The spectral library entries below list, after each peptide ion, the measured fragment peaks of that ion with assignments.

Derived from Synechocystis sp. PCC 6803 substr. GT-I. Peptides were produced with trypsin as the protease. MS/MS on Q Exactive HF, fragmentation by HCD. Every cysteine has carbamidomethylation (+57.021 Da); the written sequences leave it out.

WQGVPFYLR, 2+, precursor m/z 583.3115
159.092(100) (imm(W))
695.387(100) (y5)
851.477(96) (y7)
170.060(82)
962.509(37) (y8-NH3)
298.118(34) (b2-NH3)
204.113(28)
372.166(27) (b3)
315.145(27) (b2)
120.081(19) (imm(F))
979.536(17) (y8)
175.119(13) (y1)
132.081(13)
86.097(13) (imm(L/I))
736.399(12)
556.178(10)
348.198(9) (y5^2+)
678.362(9) (y5-NH3)
130.065(9)
338.114(8)
539.151(8)
187.087(8)
215.118(7)
355.141(7) (b3-NH3)
320.124(7)
443.240(7)
665.362(7)
409.186(6)
794.456(6) (y6)
567.145(6)
437.182(6)
285.155(6) (internal-QGV)
538.166(5)
287.150(5) (a2)
408.193(5) (internal-PFY)
288.203(5) (y2)
849.481(5)
481.267(5)
181.061(5)
426.212(5)
451.265(4) (y3)
210.025(4)
245.128(4) (internal-PF)
454.209(4) (b4-NH3)
332.194(4)
186.087(4) (internal-QG)
261.158(4)
598.335(4) (y4)
292.129(4)
566.287(4)
225.102(3)
434.241(3) (y3-NH3)
178.053(3)
233.165(3)
594.325(3)
405.213(2)
1034.541(2)
185.129(2)
267.145(2)
270.124(2)
129.102(1)
696.460(1)
881.421(1)
476.249(1)
P(correct): 0.99

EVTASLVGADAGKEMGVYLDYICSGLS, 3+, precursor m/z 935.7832
392.182(100) (internal-YLD)
201.124(87) (a2)
305.091(75) (internal-CSG)
565.299(71)
916.420(63)
930.577(62)
1307.596(61)
583.308(59) (b6-H2O)
523.219(57) (y5)
287.081(52) (internal-CSG-H2O)
418.176(50) (internal-ICSG)
601.320(48) (b6)
312.155(45) (b3-H2O)
682.376(44) (b7-H2O)
383.193(44) (b4-H2O)
700.388(40) (b7)
258.145(39) (y3-H2O)
1615.802(37) (b17)
390.180(35)
229.118(33) (b2)
470.225(33) (b5-H2O)
452.215(31)
758.871(29) (b16^2+)
1328.671(27) (b14)
219.135(25) (y2)
902.895(25)
1015.492(24)
1079.485(24)
889.936(23) (b18^2+)
248.071(22) (internal-CS)
808.401(22) (b17^2+)
1516.733(21) (b16)
1179.542(20)
355.198(20)
1003.993(20) (b20^2+)
817.349(19)
788.363(19)
1406.662(19)
304.212(19)
1459.715(19) (b15)
488.233(18) (b5)
1470.657(18)
274.122(17) (internal-IC)
555.245(17) (internal-YLDY)
993.469(17)
294.145(17)
279.098(17) (internal-DY)
277.155(17) (internal-YL)
902.224(16)
330.166(16) (b3)
249.160(16) (internal-YL-CO)
363.188(16) (y4)
1192.567(16)
527.250(15)
494.262(15)
931.825(15)
1583.736(15)
595.393(15)
739.397(15) (b8-H2O)
365.182(14)
1064.512(14)
454.266(14)
345.177(14) (y4-H2O)
505.209(14) (y5-H2O)
P(correct): 0.99

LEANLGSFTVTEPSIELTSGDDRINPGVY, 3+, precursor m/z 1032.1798
1014.639(100)
435.224(94) (y4)
254.150(43) (internal-PGV)
1293.609(41) (y12)
1398.689(41) (b27-H2O^2+)
1192.556(41) (y11)
769.932(36)
1105.525(31) (y10)
427.220(26) (internal-VTEP)
1262.628(25) (b12)
1628.768(23)
1013.469(22)
541.299(22) (b5)
281.150(22) (y2)
1244.616(22) (b12-H2O)
933.474(21) (b9)
243.134(21) (b2)
1092.566(18)
1536.739(17)
1407.686(17) (b27^2+)
815.397(16) (b8-NH3)
428.215(16) (b4)
859.388(15)
1102.597(15)
1552.751(15)
912.417(14)
1015.518(14) (b10-NH3)
448.254(13)
280.165(13)
1112.527(11)
1728.838(11)
916.451(10) (b9-NH3)
304.216(9)
1527.721(8)
226.155(8)
1115.563(8)
368.194(8) (internal-NPGV)
915.456(8) (b9-H2O)
1011.483(8)
924.449(8)
221.129(7)
1783.840(7)
215.139(7) (a2)
513.303(7) (a5)
1406.692(7) (y13)
364.151(7)
758.339(7)
314.171(7) (b3)
1014.525(7) (b10-H2O)
540.300(7) (internal-PSIEL)
1101.520(6)
668.330(6) (b7-NH3)
983.484(6)
1409.677(6)
832.423(6) (b8)
1429.698(6) (b14-NH3)
1133.577(6) (b11)
699.844(6)
1829.901(6)
947.600(6)
212.103(6) (internal-NP)
1535.734(6) (y14)
2120.024(6)
929.590(5)
P(correct): 0.99